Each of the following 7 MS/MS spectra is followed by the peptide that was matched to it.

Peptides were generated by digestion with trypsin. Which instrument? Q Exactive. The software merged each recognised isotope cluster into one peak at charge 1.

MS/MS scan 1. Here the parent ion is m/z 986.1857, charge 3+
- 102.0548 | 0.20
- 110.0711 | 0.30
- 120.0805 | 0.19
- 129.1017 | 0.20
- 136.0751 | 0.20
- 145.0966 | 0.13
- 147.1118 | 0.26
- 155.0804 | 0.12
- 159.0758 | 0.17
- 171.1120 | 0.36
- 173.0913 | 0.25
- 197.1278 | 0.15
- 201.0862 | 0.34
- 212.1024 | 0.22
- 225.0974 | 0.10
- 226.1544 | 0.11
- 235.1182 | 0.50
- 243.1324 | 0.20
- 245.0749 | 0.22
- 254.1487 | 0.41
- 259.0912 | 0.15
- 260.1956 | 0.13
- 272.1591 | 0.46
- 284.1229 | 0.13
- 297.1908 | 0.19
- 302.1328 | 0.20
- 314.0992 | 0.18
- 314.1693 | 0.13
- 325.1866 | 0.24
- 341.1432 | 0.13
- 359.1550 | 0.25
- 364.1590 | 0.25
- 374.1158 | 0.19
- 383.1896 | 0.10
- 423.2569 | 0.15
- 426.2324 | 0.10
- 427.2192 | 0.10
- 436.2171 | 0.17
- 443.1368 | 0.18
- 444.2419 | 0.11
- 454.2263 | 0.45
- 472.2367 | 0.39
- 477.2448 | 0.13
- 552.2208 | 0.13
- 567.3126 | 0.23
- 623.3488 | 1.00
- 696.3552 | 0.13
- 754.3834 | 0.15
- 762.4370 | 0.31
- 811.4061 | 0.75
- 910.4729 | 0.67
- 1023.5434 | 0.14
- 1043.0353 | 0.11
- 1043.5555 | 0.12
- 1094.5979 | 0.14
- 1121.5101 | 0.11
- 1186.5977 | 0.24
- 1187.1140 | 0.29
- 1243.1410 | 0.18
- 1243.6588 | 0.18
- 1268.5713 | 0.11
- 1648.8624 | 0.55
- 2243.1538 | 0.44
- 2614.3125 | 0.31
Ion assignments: 147.11 [y(1)] | 260.20 [y(2)] | 623.35 [y(5)] | 754.38 [y(6)] | 811.41 [y(7)] | 910.47 [y(8)] | 1023.54 [y(9)] | 1094.60 [y(10)] | 1648.86 [y(16)] | 1043.04 [y(20)++] | 2243.15 [y(22)] | 1186.60 [y(23)++] | 1243.14 [y(24)++] | 2614.31 [y(25)] | 171.11 [b(2)] | 272.16 [b(3)] | 472.24 [b(5)] | 129.10 [y(1)-H2O] | 254.15 [b(3)-H2O] | 325.19 [b(4)-H2O] | 454.23 [b(5)-H2O] | 567.31 [b(6)-H2O] | 696.36 [b(7)-H2O] | 444.24 [a(5)] | 145.10 [TA-CO internal] | 155.08 [TA-H2O internal] | 159.08 [GT internal] | 173.09 [TA internal] | 201.09 [AE internal] | 225.10 [SH internal] | 235.12 [HP internal] | 243.13 [EI internal] | 284.12 [TAE-H2O internal] | 302.13 [TAE internal] | 314.17 [AEI internal] | 359.16 [GTAE internal] | 364.16 [PHE internal] | 477.24 [PHEL internal] | 102.05 [E immonium] | 110.07 [H immonium]
Proposed sequence: LGTAEIESALVSHPSVAEAAIVGMPHELK
Conf.: 99%
Other contenders: none in contention
Modifications: none | Monoisotopic mass: 2955.5376 Da | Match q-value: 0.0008 | Residues the ladder does not order: L1-G2, S8-A9, L10-H13, P14-A19, P25-E27

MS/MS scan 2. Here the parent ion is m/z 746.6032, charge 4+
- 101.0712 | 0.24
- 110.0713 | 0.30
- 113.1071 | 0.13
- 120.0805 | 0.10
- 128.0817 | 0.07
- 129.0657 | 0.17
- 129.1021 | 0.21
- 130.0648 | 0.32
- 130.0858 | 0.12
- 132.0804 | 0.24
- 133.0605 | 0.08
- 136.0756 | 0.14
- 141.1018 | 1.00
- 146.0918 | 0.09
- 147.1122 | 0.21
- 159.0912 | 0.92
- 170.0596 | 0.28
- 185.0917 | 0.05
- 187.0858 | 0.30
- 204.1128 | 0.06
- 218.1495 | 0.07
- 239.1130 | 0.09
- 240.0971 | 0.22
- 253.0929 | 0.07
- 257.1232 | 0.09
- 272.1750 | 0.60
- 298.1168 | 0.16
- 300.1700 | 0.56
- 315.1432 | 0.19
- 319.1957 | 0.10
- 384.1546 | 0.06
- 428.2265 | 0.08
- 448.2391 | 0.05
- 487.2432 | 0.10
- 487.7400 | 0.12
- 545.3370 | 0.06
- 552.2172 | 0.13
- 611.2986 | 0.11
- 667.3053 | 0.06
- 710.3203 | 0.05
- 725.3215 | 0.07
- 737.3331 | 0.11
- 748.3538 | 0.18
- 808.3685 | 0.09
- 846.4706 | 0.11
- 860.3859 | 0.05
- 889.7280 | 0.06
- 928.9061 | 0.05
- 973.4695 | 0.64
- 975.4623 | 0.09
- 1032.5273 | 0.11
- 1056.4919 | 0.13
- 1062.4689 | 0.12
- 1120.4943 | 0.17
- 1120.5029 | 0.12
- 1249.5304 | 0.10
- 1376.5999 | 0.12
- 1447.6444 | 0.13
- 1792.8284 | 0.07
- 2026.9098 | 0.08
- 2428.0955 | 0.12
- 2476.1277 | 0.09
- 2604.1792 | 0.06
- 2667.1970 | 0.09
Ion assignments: 147.11 [y(1)] | 218.15 [y(2)] | 319.20 [y(3)] | 448.24 [y(4)] | 611.30 [y(5)] | 748.35 [y(6)] | 973.47 [y(8)] | 487.24 [y(8)++] | 1120.50 [y(9)] | 860.39 [y(14)++] | 928.91 [y(15)++] | 2026.91 [y(17)] | 2428.10 [y(21)] | 300.17 [b(2)] | 428.23 [b(3)] | 129.10 [y(1)-H2O] | 130.09 [y(1)-NH3] | 1792.83 [y(15)-CH4SO] | 2667.20 [y(23)-NH3] | 272.18 [a(2)] | 129.07 [AG internal] | 253.09 [HD internal] | 257.12 [QQ internal] | 315.14 [WQ internal] | 101.07 [Q immonium] | 110.07 [H immonium] | 136.08 [Y immonium] | 159.09 [W immonium] | 487.74 [y(8)++ 13C]
Proposed sequence: IWQQGSWAGLHDWQAVM(+15.99)PQHYETAK
Conf.: 98%
Other contenders: none in contention
Modifications: oxidation on M17 | Monoisotopic mass: 2982.3871 Da | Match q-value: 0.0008 | Residues the ladder does not order: I1-W2, G5-A8, G9-L10, D12-V16, P18-Q19

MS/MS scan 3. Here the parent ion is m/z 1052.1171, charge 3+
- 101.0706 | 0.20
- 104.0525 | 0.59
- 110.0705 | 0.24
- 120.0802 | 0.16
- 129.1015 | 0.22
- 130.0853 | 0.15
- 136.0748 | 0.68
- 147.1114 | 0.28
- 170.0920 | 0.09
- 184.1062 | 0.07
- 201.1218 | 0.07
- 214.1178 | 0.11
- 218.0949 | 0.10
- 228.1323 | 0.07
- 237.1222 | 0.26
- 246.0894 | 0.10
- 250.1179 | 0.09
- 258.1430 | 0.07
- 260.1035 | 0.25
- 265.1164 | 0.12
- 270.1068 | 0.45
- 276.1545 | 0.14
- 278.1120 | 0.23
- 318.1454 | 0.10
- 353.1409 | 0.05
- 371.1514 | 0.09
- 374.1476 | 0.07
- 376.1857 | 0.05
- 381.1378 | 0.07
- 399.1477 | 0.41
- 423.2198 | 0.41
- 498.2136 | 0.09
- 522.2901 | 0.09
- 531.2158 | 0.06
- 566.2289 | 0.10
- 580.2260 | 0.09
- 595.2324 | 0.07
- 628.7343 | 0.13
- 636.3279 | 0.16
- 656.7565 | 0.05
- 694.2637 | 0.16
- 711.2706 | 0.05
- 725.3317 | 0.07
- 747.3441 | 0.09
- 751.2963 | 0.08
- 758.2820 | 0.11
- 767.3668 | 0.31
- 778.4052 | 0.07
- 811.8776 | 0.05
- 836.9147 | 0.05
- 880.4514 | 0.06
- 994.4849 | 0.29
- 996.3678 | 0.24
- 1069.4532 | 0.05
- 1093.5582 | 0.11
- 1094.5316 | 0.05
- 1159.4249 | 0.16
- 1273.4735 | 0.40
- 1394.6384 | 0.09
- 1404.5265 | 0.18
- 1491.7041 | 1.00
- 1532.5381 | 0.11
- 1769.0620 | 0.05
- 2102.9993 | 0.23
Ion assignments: 147.11 [y(1)] | 276.15 [y(2)] | 423.22 [y(3)] | 522.29 [y(4)] | 636.33 [y(5)] | 767.37 [y(6)] | 880.45 [y(7)] | 994.48 [y(8)] | 1093.56 [y(9)] | 1394.64 [y(12)] | 1491.70 [y(13)] | 811.88 [y(14)++] | 265.12 [b(2)] | 531.22 [b(4)] | 751.30 [b(6)] | 996.37 [b(8)] | 1159.42 [b(9)] | 580.23 [b(9)++] | 1273.47 [b(10)] | 1404.53 [b(11)] | 129.10 [y(1)-H2O] | 130.09 [y(1)-NH3] | 258.14 [y(2)-H2O] | 628.73 [b(10)-NH3++] | 758.28 [b(12)-NH3++] | 237.12 [a(2)] | 214.12 [VN internal] | 218.09 [MN-CO internal] | 228.13 [NL internal] | 246.09 [MN internal] | 250.12 [NY-CO internal] | 260.10 [MQ internal] | 270.11 [PGD internal] | 278.11 [NY internal] | 374.15 [NMQ internal] | 376.19 [VFE internal] | 399.15 [PGDE internal] | 498.21 [PGDEV internal] | 101.07 [Q immonium] | 104.05 [M immonium] | 110.07 [H immonium] | 120.08 [F immonium] | 136.07 [Y immonium]
Proposed sequence: TYEHYGMNYNMQMPGDEVNLMNVFEK
Conf.: 99%
Other contenders: none in contention
Modifications: none | Monoisotopic mass: 3153.3340 Da | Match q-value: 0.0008 | Residues the ladder does not order: T1-Y2, E3-H4, Y5-G6, M7-N8, G15-E17

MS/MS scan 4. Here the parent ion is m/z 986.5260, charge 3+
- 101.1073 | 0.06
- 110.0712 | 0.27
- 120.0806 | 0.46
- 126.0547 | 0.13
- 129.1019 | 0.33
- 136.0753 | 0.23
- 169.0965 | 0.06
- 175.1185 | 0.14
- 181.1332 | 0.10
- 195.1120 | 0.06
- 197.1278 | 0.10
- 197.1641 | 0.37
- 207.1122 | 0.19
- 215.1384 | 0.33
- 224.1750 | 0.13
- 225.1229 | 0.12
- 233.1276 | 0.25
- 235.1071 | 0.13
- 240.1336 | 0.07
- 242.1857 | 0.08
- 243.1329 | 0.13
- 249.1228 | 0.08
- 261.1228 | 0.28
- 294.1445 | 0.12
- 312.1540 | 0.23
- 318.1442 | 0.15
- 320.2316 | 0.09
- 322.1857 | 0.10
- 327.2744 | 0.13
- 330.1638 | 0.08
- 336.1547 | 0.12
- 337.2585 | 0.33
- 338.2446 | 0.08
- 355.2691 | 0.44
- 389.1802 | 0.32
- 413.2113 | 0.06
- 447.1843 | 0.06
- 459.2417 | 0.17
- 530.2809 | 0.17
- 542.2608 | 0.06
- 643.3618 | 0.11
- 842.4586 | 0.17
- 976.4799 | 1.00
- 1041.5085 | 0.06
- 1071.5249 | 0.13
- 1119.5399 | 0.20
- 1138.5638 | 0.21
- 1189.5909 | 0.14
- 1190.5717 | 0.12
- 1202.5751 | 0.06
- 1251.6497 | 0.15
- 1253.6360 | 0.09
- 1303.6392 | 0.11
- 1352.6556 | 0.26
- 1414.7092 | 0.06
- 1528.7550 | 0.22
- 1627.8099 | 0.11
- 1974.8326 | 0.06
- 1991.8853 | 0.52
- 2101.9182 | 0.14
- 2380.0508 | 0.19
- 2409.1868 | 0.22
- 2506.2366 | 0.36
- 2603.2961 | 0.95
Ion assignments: 175.12 [y(1)] | 976.48 [y(9)] | 1189.59 [y(12)] | 1352.66 [y(13)] | 2409.19 [y(23)] | 2506.24 [y(24)] | 1253.64 [y(24)++] | 2603.30 [y(25)] | 242.19 [b(2)] | 355.27 [b(3)] | 224.18 [b(2)-H2O] | 337.26 [b(3)-H2O] | 338.24 [b(3)-NH3] | 101.11 [a(1)] | 327.27 [a(3)] | 195.11 [PP internal] | 197.13 [VP internal] | 207.11 [FS-CO internal] | 235.11 [FS internal] | 110.07 [H immonium] | 120.08 [F immonium] | 136.08 [Y immonium]
Proposed sequence: KLIPPPSALFGFSHLYGGVPGGQAEYVR
Conf.: 90%
Other contenders: none in contention
Modifications: none | Monoisotopic mass: 2956.5599 Da | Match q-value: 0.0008 | Residues the ladder does not order: K1-L2, P6-L15, G17-V19, P20-V27

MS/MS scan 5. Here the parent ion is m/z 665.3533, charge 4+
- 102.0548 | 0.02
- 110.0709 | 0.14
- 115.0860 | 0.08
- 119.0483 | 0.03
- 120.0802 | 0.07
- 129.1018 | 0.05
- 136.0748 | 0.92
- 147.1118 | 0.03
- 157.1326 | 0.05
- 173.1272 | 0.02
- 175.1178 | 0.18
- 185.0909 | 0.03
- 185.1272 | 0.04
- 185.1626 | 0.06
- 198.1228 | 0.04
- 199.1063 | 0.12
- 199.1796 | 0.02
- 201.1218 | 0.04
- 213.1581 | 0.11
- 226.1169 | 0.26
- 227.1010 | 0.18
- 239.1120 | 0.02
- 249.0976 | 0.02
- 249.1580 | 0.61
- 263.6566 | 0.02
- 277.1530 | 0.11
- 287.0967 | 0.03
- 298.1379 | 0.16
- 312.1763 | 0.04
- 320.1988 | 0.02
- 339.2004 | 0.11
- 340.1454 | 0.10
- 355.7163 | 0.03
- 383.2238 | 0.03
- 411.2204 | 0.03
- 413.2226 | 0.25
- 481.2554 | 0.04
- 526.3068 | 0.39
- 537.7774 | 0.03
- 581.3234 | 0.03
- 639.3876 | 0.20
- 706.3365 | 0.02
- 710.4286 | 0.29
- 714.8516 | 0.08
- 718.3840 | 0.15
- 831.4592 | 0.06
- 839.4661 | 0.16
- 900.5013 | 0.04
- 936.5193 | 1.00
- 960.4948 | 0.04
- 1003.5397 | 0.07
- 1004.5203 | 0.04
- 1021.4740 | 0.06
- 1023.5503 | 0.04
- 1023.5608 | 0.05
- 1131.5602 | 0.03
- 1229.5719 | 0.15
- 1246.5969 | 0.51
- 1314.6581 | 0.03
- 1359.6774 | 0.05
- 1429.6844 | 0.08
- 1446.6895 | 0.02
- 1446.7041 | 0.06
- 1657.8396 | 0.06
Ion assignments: 175.12 [y(1)] | 312.18 [y(2)] | 413.22 [y(3)] | 526.31 [y(4)] | 263.66 [y(4)++] | 639.39 [y(5)] | 320.20 [y(5)++] | 710.43 [y(6)] | 355.72 [y(6)++] | 839.47 [y(7)] | 936.52 [y(8)] | 1023.56 [y(9)] | 277.15 [b(2)] | 249.16 [a(2)] | 157.13 [AI-CO internal] | 173.13 [LS-CO internal] | 185.09 [SP internal] | 185.13 [AI internal] | 198.12 [PQ-CO internal] | 199.11 [PE-CO internal] | 201.12 [LS internal] | 226.12 [PQ internal] | 227.10 [PE internal] | 239.11 [TH internal] | 287.10 [NGD internal] | 298.14 [PEA internal] | 339.20 [LPQ internal] | 411.22 [PEAI internal] | 581.32 [PQLLE internal] | 718.38 [PQLLEH internal] | 102.05 [E immonium] | 110.07 [H immonium] | 136.07 [Y immonium]
Proposed sequence: YLPQLLEHIENGDLSPEAIITHR
Conf.: 90%
Other contenders: none in contention
Modifications: none | Monoisotopic mass: 2657.3813 Da | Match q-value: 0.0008 | Residues the ladder does not order: Y1-L2, P3-L14

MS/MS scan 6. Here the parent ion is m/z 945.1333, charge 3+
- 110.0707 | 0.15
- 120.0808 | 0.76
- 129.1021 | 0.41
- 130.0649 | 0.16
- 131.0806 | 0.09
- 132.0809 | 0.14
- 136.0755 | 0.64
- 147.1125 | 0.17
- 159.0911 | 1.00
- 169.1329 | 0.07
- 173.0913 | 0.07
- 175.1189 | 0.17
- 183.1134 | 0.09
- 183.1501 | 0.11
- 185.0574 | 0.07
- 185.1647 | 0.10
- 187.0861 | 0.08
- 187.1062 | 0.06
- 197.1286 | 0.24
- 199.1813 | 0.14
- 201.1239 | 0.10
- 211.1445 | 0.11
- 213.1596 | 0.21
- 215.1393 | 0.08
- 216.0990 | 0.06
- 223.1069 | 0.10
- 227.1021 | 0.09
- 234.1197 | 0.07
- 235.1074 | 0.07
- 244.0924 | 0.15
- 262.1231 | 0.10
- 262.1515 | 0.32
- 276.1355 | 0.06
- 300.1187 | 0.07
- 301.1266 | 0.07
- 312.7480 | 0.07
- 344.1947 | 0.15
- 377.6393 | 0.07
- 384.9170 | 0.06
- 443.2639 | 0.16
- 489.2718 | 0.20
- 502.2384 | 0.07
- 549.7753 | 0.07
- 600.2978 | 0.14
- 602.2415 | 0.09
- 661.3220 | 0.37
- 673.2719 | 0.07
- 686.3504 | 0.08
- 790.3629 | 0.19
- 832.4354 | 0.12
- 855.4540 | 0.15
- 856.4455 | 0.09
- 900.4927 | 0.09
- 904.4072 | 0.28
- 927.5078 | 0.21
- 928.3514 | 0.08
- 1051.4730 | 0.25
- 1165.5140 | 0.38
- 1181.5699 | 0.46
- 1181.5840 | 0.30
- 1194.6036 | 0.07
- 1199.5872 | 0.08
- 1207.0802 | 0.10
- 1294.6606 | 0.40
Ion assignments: 175.12 [y(1)] | 262.15 [y(2)] | 489.27 [y(4)] | 661.32 [y(6)] | 790.36 [y(7)] | 904.41 [y(8)] | 1051.47 [y(9)] | 1165.51 [y(10)] | 197.13 [b(2)] | 443.26 [b(4)] | 855.45 [b(8)] | 1199.59 [b(12)] | 344.19 [y(3)-NH3] | 1181.58 [b(12)-H2O] | 1294.66 [b(13)-H2O] | 169.13 [a(2)] | 185.16 [IV-CO internal] | 187.11 [SV internal] | 213.16 [IV internal] | 215.14 [TI internal] | 227.10 [PE internal] | 244.09 [NE internal] | 301.13 [WN internal] | 120.08 [F immonium] | 159.09 [W immonium]
Proposed sequence: VPVFPESVADGTIVAWNFNEGDQVSR
Conf.: 90%
Other contenders: none in contention
Modifications: none | Monoisotopic mass: 2832.3719 Da | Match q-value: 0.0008 | Residues the ladder does not order: V1-P2, V3-F4, P5-V8, A9-T12, I13-W16, G21-D22, Q23-V24

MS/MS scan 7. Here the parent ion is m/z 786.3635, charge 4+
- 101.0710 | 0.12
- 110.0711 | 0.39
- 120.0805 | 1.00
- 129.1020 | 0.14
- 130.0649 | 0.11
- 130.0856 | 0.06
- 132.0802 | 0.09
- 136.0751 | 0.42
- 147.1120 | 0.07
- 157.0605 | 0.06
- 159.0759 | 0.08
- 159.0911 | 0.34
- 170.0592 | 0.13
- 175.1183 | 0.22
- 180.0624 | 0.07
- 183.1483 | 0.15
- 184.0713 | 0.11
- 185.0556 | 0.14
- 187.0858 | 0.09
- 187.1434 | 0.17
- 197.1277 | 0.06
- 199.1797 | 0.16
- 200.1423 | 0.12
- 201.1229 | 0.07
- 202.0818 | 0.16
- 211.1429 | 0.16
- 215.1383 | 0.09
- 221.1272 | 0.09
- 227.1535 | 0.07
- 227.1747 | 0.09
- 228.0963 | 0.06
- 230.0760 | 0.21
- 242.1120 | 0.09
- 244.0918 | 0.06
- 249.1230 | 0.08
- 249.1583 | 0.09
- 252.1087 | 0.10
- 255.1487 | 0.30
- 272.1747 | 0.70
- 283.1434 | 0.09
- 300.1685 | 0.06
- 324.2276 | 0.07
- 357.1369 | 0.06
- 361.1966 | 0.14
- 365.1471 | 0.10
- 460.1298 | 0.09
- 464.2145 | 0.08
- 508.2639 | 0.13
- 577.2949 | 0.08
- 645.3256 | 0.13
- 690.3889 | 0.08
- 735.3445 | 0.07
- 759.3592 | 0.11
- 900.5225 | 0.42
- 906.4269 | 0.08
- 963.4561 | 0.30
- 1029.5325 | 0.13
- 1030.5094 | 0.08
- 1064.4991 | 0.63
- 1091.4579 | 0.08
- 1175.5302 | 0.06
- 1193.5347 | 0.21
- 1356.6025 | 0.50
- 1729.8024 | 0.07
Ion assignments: 175.12 [y(1)] | 361.20 [y(2)] | 508.26 [y(3)] | 645.33 [y(4)] | 759.36 [y(5)] | 906.43 [y(6)] | 963.46 [y(7)] | 1064.50 [y(8)] | 1193.53 [y(9)] | 1356.60 [y(10)] | 735.34 [y(11)++] | 230.08 [b(2)] | 460.13 [b(4)] | 1175.53 [y(9)-H2O] | 1091.46 [b(11)-H2O] | 202.08 [a(2)] | 159.08 [AS internal] | 187.14 [TL-CO internal] | 197.13 [TL-H2O internal] | 215.14 [TL internal] | 221.13 [TF-CO internal] | 249.12 [TF internal] | 252.11 [NH internal] | 110.07 [H immonium] | 120.08 [F immonium] | 136.08 [Y immonium] | 159.09 [W immonium]
Proposed sequence: NDDDLGGHLATFASSATLYETGFNHFWR
Conf.: 90%
Other contenders: none in contention
Modifications: none | Monoisotopic mass: 3141.4217 Da | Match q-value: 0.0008 | Residues the ladder does not order: N1-D2, L5-T17